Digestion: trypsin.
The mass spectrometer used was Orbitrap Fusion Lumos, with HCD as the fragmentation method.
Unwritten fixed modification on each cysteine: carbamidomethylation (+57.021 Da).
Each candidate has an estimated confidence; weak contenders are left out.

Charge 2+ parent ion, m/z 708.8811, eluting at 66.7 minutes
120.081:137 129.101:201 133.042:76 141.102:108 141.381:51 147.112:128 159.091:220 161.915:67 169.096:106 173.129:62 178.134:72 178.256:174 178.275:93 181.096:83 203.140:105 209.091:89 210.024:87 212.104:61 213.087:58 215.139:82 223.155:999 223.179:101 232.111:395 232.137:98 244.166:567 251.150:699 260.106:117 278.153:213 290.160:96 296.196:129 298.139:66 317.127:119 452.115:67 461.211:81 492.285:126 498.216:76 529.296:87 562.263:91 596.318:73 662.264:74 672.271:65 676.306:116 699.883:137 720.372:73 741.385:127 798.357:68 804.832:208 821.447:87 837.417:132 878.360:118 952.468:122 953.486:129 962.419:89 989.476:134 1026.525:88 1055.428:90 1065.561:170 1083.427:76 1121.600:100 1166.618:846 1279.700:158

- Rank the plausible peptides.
  HITLMTLDTIMK
Match confidence: confident
Alternative assignments: nothing close

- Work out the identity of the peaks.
  129.10 is y1-H2O, 147.11 is y1, 215.14 is internal IT, 223.16 is a2, 251.15 is b2, 278.15 is y2, 492.29 is y4, 596.32 is b5, 699.88 is prec-H2O++, 821.45 is y7, 952.47 is y8, 1026.53 is b9, 1065.56 is y9, 1121.60 is b10-H2O, 1166.62 is y10, 1279.70 is y11

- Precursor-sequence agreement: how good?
  The calculated value is m/z 708.8831, and the resulting error is -2.8 ppm.

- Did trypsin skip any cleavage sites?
  No, none.

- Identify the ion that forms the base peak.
  The ion at m/z 223.155 is a2, corresponding to the first 2 residues (HI), charge 1+, minus CO.